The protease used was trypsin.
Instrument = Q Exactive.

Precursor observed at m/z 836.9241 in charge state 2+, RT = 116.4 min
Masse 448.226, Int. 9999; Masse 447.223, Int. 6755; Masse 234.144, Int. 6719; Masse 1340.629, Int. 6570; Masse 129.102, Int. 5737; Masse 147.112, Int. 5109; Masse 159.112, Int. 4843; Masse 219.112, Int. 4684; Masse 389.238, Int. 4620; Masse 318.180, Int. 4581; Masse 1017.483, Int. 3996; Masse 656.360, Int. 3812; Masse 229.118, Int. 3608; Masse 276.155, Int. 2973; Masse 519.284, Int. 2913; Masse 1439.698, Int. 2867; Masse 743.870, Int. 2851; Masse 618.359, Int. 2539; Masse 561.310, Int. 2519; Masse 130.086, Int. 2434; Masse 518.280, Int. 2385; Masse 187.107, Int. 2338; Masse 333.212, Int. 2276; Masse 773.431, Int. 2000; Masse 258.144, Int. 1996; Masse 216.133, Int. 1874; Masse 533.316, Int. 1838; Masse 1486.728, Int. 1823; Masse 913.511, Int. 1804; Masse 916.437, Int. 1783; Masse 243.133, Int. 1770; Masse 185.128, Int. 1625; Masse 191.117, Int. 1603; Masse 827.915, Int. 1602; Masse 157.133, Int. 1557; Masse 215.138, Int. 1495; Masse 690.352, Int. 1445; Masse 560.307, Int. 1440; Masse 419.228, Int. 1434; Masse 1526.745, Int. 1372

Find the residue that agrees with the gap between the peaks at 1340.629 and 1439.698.
The spacing of 99.069 matches valine (V), whose residue mass is 99.068.

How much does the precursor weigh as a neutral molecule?
1671.834 Da [(m/z − 1.00728) × 2].

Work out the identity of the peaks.
- y1 +K, 147.112
- y2 +S, 234.144
- y3 +V, 333.212
- y6 +PPE, 656.360
- y8 +RT, 913.511
- y13, 1486.728
- y13^2, 743.870
- b2 +SV, 187.107
- b8, 916.437
- b9 +T, 1017.483
- b12 +PPE, 1340.629
- b13 +V, 1439.698
- y1-H2O, 129.102
- y1-NH3, 130.086
- y2-H2O, 216.133
- a2, 159.112
- p-H2O^2, 827.915
- internal EL-CO, 215.138
- internal LD, 229.118
- internal EL, 243.133

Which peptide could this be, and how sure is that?
#1 SVSEELDRTPPEVSK (near certain)